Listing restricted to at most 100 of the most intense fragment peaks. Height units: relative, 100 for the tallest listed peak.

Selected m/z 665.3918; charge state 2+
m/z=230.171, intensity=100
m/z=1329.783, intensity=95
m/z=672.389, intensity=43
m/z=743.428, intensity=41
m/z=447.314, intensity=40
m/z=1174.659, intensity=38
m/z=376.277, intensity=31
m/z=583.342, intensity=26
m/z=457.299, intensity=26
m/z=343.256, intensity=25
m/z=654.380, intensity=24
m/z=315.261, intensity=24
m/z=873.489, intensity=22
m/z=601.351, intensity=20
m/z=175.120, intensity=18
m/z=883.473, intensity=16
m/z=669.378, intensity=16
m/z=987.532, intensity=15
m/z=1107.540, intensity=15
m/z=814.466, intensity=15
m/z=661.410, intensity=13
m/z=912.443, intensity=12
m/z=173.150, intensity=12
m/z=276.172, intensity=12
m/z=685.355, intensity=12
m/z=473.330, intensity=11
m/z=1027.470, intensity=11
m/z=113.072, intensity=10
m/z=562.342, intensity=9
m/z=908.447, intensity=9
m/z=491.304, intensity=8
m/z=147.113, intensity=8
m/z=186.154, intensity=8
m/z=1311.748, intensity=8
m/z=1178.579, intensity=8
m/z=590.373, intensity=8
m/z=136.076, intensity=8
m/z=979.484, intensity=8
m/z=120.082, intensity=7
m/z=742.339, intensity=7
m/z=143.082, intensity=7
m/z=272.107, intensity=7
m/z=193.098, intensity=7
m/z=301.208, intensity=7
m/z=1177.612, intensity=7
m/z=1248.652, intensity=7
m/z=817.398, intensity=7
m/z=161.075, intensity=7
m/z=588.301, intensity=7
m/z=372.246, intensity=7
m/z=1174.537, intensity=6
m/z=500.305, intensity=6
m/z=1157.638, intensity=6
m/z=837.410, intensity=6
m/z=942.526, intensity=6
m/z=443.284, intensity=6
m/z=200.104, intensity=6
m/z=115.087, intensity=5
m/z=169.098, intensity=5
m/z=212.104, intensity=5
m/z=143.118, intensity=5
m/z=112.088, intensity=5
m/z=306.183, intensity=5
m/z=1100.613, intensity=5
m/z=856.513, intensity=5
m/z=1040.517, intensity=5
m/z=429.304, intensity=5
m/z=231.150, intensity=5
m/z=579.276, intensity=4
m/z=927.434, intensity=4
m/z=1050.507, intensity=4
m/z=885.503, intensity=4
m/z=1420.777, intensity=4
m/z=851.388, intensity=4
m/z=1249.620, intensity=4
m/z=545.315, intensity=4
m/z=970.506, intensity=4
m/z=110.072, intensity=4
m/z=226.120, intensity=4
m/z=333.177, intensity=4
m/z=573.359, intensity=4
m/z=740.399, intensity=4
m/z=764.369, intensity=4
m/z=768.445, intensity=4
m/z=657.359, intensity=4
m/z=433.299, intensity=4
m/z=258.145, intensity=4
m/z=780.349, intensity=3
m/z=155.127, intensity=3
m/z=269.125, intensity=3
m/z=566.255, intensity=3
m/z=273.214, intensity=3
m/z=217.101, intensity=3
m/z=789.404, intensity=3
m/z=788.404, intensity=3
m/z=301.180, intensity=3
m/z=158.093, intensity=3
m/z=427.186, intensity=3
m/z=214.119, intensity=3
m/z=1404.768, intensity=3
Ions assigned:
- y1+, 376.28
- y2+, 447.31
- y3+, 562.34
- y4+, 661.41
- y6+, 873.49
- y7+, 987.53
- b1+, 343.26
- b2+, 457.30
- b4+, 669.38
- b5+, 768.45
- b6+, 883.47
- y3-NH3+, 545.32
- y7-NH3+, 970.51
- a1+, 315.26
- a2+, 429.30
- precursor+, 1329.78
- internal PDVD, 427.19
- whole tag, 230.17
First choice: [TMT6plex]-INPDVDAK[TMT6plex] (prob. 99%)
PTMs: a TMT 6/10/11-plex tag on the N-terminus and a TMT 6/10/11-plex tag on K8 | Chemical formula: C53[13C]8H102N12[15N]2O18 | Mass error: -1.1 ppm | Explained intensity: 40% | From protein: Diaminopimelate decarboxylase (lysA2, Q0K660) | Species: Cupriavidus necator | Observed mass: 1328.769 Da | Residues whose order the peaks leave open: P3-D4

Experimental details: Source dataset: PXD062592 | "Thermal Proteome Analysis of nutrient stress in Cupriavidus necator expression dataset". This sample is of Cupriavidus necator H16 origin. Sample conditions: strain: H16; material: cells. Enzyme used for proteolysis: trypsin. Note that the instrument was Q Exactive. The peak lists were processed by MaxQuant, which moves fragments of known charge to their 1+ m/z.